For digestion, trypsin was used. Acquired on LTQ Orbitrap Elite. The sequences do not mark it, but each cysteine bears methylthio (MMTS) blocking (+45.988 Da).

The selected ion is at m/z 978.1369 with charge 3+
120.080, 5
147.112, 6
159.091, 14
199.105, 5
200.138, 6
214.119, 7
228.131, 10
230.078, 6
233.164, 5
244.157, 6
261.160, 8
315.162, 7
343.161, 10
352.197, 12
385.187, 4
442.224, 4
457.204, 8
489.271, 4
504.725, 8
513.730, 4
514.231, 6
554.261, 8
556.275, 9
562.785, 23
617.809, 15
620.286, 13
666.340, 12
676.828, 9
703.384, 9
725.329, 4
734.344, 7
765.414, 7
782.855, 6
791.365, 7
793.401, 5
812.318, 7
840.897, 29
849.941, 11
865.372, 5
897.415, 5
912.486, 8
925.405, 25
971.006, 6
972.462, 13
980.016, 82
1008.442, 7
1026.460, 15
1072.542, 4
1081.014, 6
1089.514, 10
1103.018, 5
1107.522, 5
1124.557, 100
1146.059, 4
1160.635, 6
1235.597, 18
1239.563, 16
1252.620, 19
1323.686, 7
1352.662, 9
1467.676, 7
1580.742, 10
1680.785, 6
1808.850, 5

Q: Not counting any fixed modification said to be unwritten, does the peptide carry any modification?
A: No.

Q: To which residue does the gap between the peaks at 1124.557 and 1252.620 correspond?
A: Gap of 128.063 observed, consistent with residue mass 128.059 for glutamine (Q).

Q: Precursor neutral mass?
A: Result 2931.389 Da; calc: (m/z − 1.00728) × 3.

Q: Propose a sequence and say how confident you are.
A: YDRDDFITVNIDNVQPDFVDQYIK (high)

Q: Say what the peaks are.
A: y1+ (147.112), y5+ (666.340), y6+ (765.414), y7+ (912.486), y9+ (1124.557), y9++ (562.785), y10+ (1252.620), y13+ (1580.742), b6+ (812.318), b7+ (925.405), b8+ (1026.460), b8++ (513.730), b10+ (1239.563), b10++ (620.286), b11+ (1352.662), b11++ (676.828), b12+ (1467.676), b12++ (734.344), b13++ (791.365), b14+ (1680.785), b14++ (840.897), b15+ (1808.850), y10-NH3+ (1235.597), y10-H2O++ (617.809), b8-H2O+ (1008.442), b8-H2O++ (504.725), b9-H2O+ (1107.522), b9-H2O++ (554.261), b12-H2O++ (725.329), b13-NH3++ (782.855), a7+ (897.415), precursor-NH3+++ (972.462), internal-VN (214.119), internal-DN (230.078), internal-FI-CO (233.164), internal-FI (261.160), internal-NID (343.161), internal-NIDN (457.204), immonium F (120.080)

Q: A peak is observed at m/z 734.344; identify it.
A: It is b12++ at m/z 734.344: the first 12 residues (YDRDDFITVNID), charge 2+.